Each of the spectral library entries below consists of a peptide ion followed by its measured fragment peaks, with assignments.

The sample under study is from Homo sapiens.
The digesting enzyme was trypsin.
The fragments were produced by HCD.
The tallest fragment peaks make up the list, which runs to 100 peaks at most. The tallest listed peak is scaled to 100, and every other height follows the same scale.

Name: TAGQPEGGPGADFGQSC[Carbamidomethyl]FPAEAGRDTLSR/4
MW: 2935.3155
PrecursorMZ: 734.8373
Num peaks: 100
101.072 22 imm Q
103.055 5
104.053 14
110.072 5
120.081 83 imm F
129.066 6 int. AG
129.102 8
136.076 12
143.118 5
145.097 22 a2
155.081 6 b2-H2O
157.134 5
158.093 5 y1-NH3
169.061 5
173.092 49 b2
175.119 15 y1
186.087 19 int. GQ
199.108 9 int. PE-CO
205.096 4 int. FG
217.136 10
226.119 5 int. QP
227.103 10 int. PE
230.114 10 b3
235.108 7
244.165 9
247.141 24
248.069 6 int. SC[Carbamidomethyl]
260.106 7
280.111 5
284.123 5 int. PEG
303.214 17
330.178 5 a4
333.154 5 int. FGQ
340.161 8 b4-H2O
341.144 20 b4-NH3
358.172 45 b4
391.537 6 y11+++
398.166 6
408.697 6
438.238 7 y8++
476.285 13 y4
515.296 12
559.597 9
566.258 9 b6-H2O
584.267 10 b6
586.805 64 y11++
620.269 11
631.313 5
641.291 5 b7
660.340 39 y12++
663.273 7
679.369 5
680.296 7 b8-H2O
681.284 31 b8-NH3
698.310 11 b8
719.315 11
732.303 18
740.354 59 y13++
747.012 11 y21+++
764.617 7
764.961 9
765.294 21
775.864 5
783.871 100 y14++
800.845 5
803.419 5
839.391 15 y15-NH3++
847.896 21 y15++
848.402 33 y15++ M+1
848.883 10
849.170 4
849.379 15
852.379 8 b10
854.386 12
858.886 7
860.393 21 y25+++
863.172 9
863.376 16
866.356 5
867.378 6
867.903 14 y16-NH3++
876.411 71 y16++
923.417 6 b11
931.479 5
932.472 8
941.395 7
949.944 21 y17++
1007.461 16 y18++
1008.442 11
1013.422 5
1014.440 5
1038.450 26 b12
1071.978 3
1072.479 5
1097.935 6
1147.422 6
1155.556 6
1177.024 8 y23++
1185.515 5 b13
1242.524 5
Conf.: firm

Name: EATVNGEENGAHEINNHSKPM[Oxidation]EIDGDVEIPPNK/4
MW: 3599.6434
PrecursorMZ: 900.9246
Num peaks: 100
155.083 5
173.093 16 a2
173.130 15 int. TV-CO
183.078 9 b2-H2O
201.088 17 b2
201.125 7 int. TV
256.131 5
266.115 8
284.126 31 b3-H2O
302.137 19 b3
309.157 4 int. PPN
315.169 4 int. TVN
327.169 12
337.189 18
355.200 17
358.211 10 y3
365.185 10
373.211 4 a4
383.195 21 b4-H2O
401.206 3 b4
430.306 4
437.252 4 y4-H2O
438.239 6 y4-NH3
455.264 100 y4
543.285 3
554.260 5 b6-H2O
568.349 11 y5
586.396 6
642.352 9
697.395 4 y6
735.375 4
755.439 5
785.381 7 y14++
796.469 5 y7
801.121 4
801.378 3
808.410 4
816.375 3
816.860 4
821.892 4
825.902 3
826.144 5
844.066 4
846.905 6
847.391 4
851.151 4
851.410 3
886.432 3 y24+++
887.917 4
891.937 7
892.166 8
892.426 12
892.940 12 y16++
896.423 3 precursor-H2O++++
896.672 7 precursor-NH3++++
896.923 5 precursor-NH3++++ M+1
897.171 11 precursor-NH3++++ M+2
924.443 6 y25+++
961.470 6 y17++
961.819 4
962.140 3
967.475 6 y26+++
967.793 14
968.493 13
969.511 3
1010.482 5 y27+++
1023.491 3
1024.142 8
1029.489 22 y28+++
1040.828 4
1046.170 3
1046.494 10
1052.467 3
1056.152 4
1061.826 10
1067.505 31 y29+++
1071.481 4
1083.539 7 y10
1095.183 6
1095.862 3
1100.522 9 y30+++
1101.832 3
1117.502 3
1128.544 3
1128.853 4
1129.205 4
1132.063 3 y20++
1134.198 4 y31+++
1134.547 9
1196.607 4 y11
1197.074 4
1316.590 4
1317.087 7 b24++
1342.108 4
1365.119 3
1365.604 5
1373.614 6
1469.753 4
1474.656 4
1569.751 6 y14
Conf.: firm

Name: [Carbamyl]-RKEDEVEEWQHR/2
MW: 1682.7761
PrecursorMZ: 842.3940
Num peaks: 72
129.102 4
155.093 1
157.108 1 y1-H2O
175.119 15 y1
187.071 1
187.144 2
200.114 2 b1
215.139 1
240.133 1
249.098 1
252.145 2
266.125 2 int. QH
272.171 4
295.152 2 y2-NH3
312.177 2 y2
331.219 3
422.214 1
440.230 1
457.250 1 b3
512.244 1
514.247 1
529.271 1
533.278 1
538.224 1
548.318 3
555.251 7 b4-NH3
572.277 5 b4
578.770 2
609.290 1 y4-NH3
626.315 6 y4
684.292 2 b5-NH3
686.807 2 b10++
709.855 1
718.383 1
723.681 1
742.843 1 y11++
743.348 2 y11++ M+1
755.357 4 y5
755.832 1
766.880 1
771.863 1
784.866 2
793.872 14
802.875 2
803.865 4
811.885 1
812.378 5
816.856 2
820.891 27
824.874 3
825.368 13
833.881 100 precursor-NH3++
884.401 3 y6
890.431 3
911.389 1
912.405 2 b7-NH3
983.466 4 y7
989.494 1
1041.450 4 b8-NH3
1094.498 1 y8-H2O
1112.510 11 y8
1227.534 4 y9
1327.575 1
1338.561 1 y10-H2O
1354.609 1 b10-H2O
1355.595 3 b10-NH3
1356.579 3 y10
1372.600 1 b10
1464.644 2
1484.675 2 y11
1492.643 4 b11-NH3
1509.666 2 b11
Conf.: firm

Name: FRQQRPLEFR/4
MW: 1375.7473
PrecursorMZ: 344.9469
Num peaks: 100
110.073 2
111.046 3
112.088 11 imm R-NH3
114.093 51
115.088 8
116.072 2
120.082 100 imm F
129.054 46
129.104 9
136.077 3
147.067 3
157.135 40
158.094 13 y1-NH3
159.093 7
169.087 3
171.103 25
174.994 3
175.120 41 y1
183.151 5
185.130 28
185.145 2
189.114 7
190.099 2
202.626 3
229.132 5
230.132 3
231.160 11
239.091 34
239.471 8 b5+++
245.129 5
246.158 10
250.990 2
252.141 2
258.126 3
262.158 2
268.143 7
271.822 2 b6+++
272.175 2
285.169 6 int. RQ
286.960 2
287.153 24 b2-NH3
294.511 8
300.186 7
304.180 14 b2
305.165 8 y2-NH3
322.190 89 y2
327.080 15
331.688 2
336.192 3
336.433 2
341.676 3
350.190 17 b5-NH3++
352.534 2 b8+++
358.704 55 b5++
359.712 3
367.727 5
376.241 7
379.175 3
390.207 3 int. LEF
393.215 6
393.549 6
396.201 2
398.718 18 b6-NH3++
398.890 17
399.223 24
404.566 12
404.897 32
406.740 3
407.231 24 b6++
409.241 9 y6++
410.570 43 y9+++
415.214 5 b3-NH3
416.195 3
432.239 28 b3
432.748 5
433.222 30 y3-H2O
441.264 18
449.266 3
449.775 45
451.233 36 y3
454.759 6
455.261 9 b7-NH3++
458.258 5
460.258 3
463.774 34 b7++
464.770 15
473.270 9 y7++
480.261 2
503.276 95
511.269 6
514.297 3
519.780 7 b8-NH3++
528.296 7 b8++
528.793 12 y8-NH3++
537.300 6 y8++
560.295 5 b4
564.317 7 y4
574.314 73
577.320 7
661.376 8 y5
Conf.: firm